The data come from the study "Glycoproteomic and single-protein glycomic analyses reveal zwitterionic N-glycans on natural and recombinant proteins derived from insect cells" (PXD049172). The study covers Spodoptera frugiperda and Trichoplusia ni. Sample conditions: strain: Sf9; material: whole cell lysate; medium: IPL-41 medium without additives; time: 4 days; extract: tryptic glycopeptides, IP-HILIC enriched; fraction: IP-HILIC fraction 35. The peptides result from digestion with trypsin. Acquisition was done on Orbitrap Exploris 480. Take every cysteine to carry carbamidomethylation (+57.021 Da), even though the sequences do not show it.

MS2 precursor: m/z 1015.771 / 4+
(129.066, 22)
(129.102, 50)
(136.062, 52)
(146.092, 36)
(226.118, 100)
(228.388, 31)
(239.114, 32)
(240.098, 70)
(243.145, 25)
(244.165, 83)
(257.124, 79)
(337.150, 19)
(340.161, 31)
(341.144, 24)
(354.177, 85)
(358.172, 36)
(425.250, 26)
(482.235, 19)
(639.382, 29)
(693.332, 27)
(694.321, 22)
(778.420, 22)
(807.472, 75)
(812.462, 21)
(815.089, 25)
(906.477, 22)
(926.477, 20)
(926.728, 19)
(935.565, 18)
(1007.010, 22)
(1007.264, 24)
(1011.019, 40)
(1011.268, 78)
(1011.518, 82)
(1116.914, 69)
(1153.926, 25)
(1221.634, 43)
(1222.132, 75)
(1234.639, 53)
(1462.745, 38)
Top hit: none found